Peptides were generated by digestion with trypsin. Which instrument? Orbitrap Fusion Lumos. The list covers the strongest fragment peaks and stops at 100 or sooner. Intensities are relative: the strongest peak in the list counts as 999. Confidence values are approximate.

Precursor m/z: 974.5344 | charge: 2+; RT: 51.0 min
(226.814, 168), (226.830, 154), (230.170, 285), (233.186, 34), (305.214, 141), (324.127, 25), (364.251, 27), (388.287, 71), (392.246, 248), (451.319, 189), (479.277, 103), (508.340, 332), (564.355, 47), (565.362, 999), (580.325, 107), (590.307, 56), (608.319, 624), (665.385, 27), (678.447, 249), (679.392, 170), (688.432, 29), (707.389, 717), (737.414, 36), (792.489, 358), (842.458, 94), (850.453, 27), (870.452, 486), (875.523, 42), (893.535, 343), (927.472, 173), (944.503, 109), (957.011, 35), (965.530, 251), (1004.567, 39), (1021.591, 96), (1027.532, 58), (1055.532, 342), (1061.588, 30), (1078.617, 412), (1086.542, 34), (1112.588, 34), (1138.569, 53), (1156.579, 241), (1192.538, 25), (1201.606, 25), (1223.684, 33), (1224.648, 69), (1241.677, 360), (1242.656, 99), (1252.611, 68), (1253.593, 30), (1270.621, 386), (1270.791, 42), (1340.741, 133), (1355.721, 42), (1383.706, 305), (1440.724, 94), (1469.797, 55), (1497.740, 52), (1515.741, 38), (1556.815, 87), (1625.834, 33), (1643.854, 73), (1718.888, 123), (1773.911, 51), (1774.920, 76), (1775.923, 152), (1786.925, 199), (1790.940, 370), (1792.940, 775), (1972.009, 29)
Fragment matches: 305.214 is intact tag, 364.251 is a1, 392.246 is b1, 451.319 is y1, 479.277 is b2, 508.340 is y2, 565.362 is y3, 580.325 is a3, 590.307 is b3-H2O, 608.319 is b3, 678.447 is y4, 679.392 is a4, 707.389 is b4, 792.489 is y5, 842.458 is a5, 870.452 is b5, 875.523 is y6-H2O, 893.535 is y6, 927.472 is b6, 965.530 is parent-H2O 2+, 1004.567 is y7-NH3, 1021.591 is y7, 1027.532 is a7, 1055.532 is b7, 1061.588 is y8-NH3, 1078.617 is y8, 1138.569 is b8-H2O, 1156.579 is b8, 1224.648 is y9-NH3, 1241.677 is y9, 1252.611 is b9-H2O, 1253.593 is b9-NH3, 1270.621 is b9, 1340.741 is y10, 1383.706 is b10, 1440.724 is b11, 1469.797 is y11, 1497.740 is b12, 1556.815 is y12
Assignment: [TMTpro]-SSEVYGQTNIGGK[TMTpro]
Posterior probability: 99%
PTMs: a TMTpro tag on the N-terminus and a TMTpro tag on K13 | Theoretical neutral mass: 1947.0559 Da | Explained intensity: 72% | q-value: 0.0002